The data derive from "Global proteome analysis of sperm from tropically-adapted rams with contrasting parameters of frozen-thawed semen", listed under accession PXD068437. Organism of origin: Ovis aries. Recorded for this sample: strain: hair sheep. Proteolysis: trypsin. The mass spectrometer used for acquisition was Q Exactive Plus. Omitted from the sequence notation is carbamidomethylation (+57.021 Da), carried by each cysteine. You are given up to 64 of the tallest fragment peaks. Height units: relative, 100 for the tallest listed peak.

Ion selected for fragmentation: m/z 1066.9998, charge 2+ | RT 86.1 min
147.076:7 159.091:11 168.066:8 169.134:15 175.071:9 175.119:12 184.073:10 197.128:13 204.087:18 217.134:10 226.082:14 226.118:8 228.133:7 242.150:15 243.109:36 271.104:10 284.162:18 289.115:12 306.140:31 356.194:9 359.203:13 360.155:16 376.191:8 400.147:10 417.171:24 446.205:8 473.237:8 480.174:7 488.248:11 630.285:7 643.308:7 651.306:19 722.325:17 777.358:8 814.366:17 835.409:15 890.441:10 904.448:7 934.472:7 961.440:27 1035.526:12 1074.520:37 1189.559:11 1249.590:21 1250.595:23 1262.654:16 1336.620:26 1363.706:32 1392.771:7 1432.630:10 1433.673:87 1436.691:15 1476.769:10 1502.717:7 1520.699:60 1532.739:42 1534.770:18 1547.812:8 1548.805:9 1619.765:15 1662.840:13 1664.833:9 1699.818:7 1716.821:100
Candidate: SSNQPVSPFDIFYYERPS
Confidence in the match: 99%
Other contenders: none found
Modified residues: none
Formula: C98H137N23O31
Precursor mass error: -0.0 ppm
Bonds covered: 14 of 17
Protein: CUB domain-containing protein (JEQ12_011725, A0A836CSK9)
Residues: 116-133
Species: Ovis aries
Residues the ladder does not order: R16-S18
Identified fragments: 359.203 = y3+ +RPS, 488.248 = y4+ +E, 651.306 = y5+ +Y, 814.366 = y6+ +Y, 961.440 = y7+ +F, 1074.520 = y8+ +I, 1189.559 = y9+ +D, 1336.620 = y10+ +F, 1433.673 = y11+ +P, 1520.699 = y12+ +S, 1619.765 = y13+ +V, 1716.821 = y14+ +P, 175.071 = b2+ +SS, 289.115 = b3+ +N, 417.171 = b4+ +Q, 1699.818 = y14-NH3+, 271.104 = b3-H2O+, 400.147 = b4-NH3+, 147.076 = a2+, 169.134 = internal-PV-CO, 197.128 = internal-PV, 226.118 = internal-QP, 243.109 = internal-NQ, 284.162 = internal-PVS, 360.155 = internal-PFD, 473.237 = internal-PFDI, 643.308 = internal-PVSPFD